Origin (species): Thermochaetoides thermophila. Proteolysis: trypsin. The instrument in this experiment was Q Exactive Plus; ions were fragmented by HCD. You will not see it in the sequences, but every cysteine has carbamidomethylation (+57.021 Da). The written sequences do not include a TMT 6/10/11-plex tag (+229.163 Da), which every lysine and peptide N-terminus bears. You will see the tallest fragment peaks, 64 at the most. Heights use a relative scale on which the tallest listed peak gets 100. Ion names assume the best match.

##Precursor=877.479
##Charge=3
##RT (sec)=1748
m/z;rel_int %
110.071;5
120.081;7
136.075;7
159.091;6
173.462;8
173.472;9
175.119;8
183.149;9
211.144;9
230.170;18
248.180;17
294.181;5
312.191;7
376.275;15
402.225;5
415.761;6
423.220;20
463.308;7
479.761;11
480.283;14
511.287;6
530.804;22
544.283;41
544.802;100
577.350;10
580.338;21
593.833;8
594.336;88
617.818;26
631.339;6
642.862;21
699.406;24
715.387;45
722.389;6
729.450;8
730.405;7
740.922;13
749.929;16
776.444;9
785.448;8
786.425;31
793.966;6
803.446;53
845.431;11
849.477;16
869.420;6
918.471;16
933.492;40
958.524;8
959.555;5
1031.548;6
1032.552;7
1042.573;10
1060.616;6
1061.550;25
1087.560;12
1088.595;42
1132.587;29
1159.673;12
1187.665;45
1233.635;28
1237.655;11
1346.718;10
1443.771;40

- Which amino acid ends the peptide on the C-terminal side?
  It is arginine (R).

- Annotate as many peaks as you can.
  F immonium (120.081); W immonium (159.091); y1 (175.119); internal-PL-CO (183.149); internal-PL (211.144); cleaved tag (230.170); internal-PLT-H2O (294.181); internal-PLT (312.191); b4^2+ (415.761); b5^2+ (480.283); internal-PLTAQ (511.287); y4-NH3 (544.283); b6^2+ (544.802); b7^2+ (594.336); b8^2+ (642.862); b9^2+ (699.406); y6 (715.387); y13^2+ (722.389); b10-H2O^2+ (740.922); b10^2+ (749.929); b11-H2O^2+ (776.444); b11^2+ (785.448); y7 (786.425); b12^2+ (849.477); y8 (933.492); b14^2+ (958.524); b5 (959.555); y9 (1061.550); b6 (1088.595); y10 (1132.587); a7 (1159.673); b7 (1187.665); y11 (1233.635); y12 (1346.718); y13 (1443.771)

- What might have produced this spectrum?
  KGGEEEVPLTAQFAPGSWLR
Reliability: confident, 99%
Probable second peptide in the scan: TYHVDLEFYAEIDPENSK, 3+, precursor 876.77. Ions: y1 (376.275); y2 (463.308); y3 (577.350); b3 (631.339); b4 (730.405); y5 (803.446); b5 (845.431); y6 (918.471); y7 (1031.548); b7 (1087.560)